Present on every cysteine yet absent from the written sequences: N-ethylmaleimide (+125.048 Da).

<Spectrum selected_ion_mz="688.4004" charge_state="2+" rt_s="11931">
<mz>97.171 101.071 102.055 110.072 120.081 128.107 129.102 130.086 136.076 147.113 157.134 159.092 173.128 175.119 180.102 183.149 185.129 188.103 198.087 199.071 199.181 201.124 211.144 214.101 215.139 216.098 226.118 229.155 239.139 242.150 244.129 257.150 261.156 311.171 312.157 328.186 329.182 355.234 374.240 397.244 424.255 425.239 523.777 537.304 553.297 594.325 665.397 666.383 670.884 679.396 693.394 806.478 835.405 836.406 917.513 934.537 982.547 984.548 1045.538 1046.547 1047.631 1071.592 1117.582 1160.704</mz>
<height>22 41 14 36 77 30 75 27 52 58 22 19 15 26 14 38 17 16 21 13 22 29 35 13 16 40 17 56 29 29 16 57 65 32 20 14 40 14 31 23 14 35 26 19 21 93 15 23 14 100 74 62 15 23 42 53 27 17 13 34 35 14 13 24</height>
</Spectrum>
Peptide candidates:
- QSLLQLVGYINK [confident, 99%]
Modifications: none; Elemental formula: C63H106N16O18; Monoisotopic mass: 1374.7871 Da; Explained intensity: 60%; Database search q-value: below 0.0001; Protein match: Nuclear pore complex protein Nup160 homolog (Nup160, Q9VKJ3); Taxon: Drosophila melanogaster; Order not fixed by the main ion series: Q1-S2
Peak assignments: 679.396 (prec-H2O++), 594.325 (y5), 129.102 (y1-H2O), 693.394 (y6), 261.156 (y2), 806.478 (y7), 147.113 (y1), 934.537 (y8), 136.076 (immonium Y), 917.513 (y8-NH3), 101.071 (a1), 216.098 (b2), 329.182 (b3), 425.239 (b4-NH3), 311.171 (b3-H2O), 374.240 (y3), 201.124 (int. SL), 242.150 (int. LQ), 130.086 (y1-NH3), 1160.704 (y10), 666.383 (b6-NH3), 198.087 (b2-H2O), 553.297 (b5-NH3), 312.157 (b3-NH3), 537.304 (y4), 984.548 (b9-H2O), 188.103 (a2), 244.129 (y2-NH3), 173.128 (int. SL-CO), 665.397 (b6-H2O), 355.234 (int. LLQ), 424.255 (b4-H2O), 199.071 (b2-NH3)

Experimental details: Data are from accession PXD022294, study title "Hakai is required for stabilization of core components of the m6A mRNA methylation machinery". The sample was taken from Drosophila melanogaster. Sample details: strain: S2R+; material: cells; genotype: control knockdown (lacZ dsRNA). Proteolysis was carried out with trypsin. Instrument: Q Exactive Plus, HCD.